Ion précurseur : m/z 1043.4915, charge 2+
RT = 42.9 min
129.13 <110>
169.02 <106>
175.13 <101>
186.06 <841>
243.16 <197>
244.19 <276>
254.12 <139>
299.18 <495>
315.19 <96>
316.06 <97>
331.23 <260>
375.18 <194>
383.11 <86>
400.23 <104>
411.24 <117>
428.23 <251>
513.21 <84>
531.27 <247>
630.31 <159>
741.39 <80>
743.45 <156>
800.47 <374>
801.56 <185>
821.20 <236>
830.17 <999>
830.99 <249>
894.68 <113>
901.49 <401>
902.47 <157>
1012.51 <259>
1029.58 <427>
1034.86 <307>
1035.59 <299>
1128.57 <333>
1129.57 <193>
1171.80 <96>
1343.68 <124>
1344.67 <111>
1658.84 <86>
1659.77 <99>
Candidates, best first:
1) ANIEPCDSQVQTGPDSLSPK (confident)
Modified residues: none
Backbone bonds with an ion: 12 of 19
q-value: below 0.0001
Protein match: RIKEN cDNA 2900026A02 gene (2900026A02Rik, A0A1B0GR85)
Species: Mus musculus
Neutral mass: 2084.968 Da
Assigned peaks:
| m/z | ion |
|---|---|
| 129.13 | y1-H2O |
| 169.02 | b2-NH3 |
| 186.06 | b2 |
| 244.19 | y2 |
| 299.18 | b3 |
| 331.23 | y3 |
| 400.23 | a4 |
| 411.24 | b4-NH3 |
| 428.23 | b4 |
| 531.27 | y5 |
| 743.45 | y7 |
| 800.47 | y8 |
| 801.56 | y8 isotope |
| 830.17 | y16++ or b8 |
| 894.68 | y17++ |
| 901.49 | y9 |
| 902.47 | y9 isotope |
| 1012.51 | y10-NH3 |
| 1029.58 | y10 |
| 1034.86 | p-H2O++ |
| 1128.57 | y11 |
| 1129.57 | y11 isotope |
| 1343.68 | y13 |
| 1344.67 | y13 isotope |
| 1658.84 | y16 |
| 1659.77 | y16 isotope |

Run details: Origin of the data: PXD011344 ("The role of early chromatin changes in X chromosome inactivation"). The origin of the sample is Mus musculus. The sample: strain: TX1072 female embryonic stem cell line or derived clone; material: embryonic stem cell nuclear extract; extract: anti-FLAG immunoprecipitation, on-bead digest. Digestion enzyme: trypsin. The mass spectrometer used was Orbitrap Fusion, with HCD as the fragmentation method. Fragment tolerance: 0.5 m/z.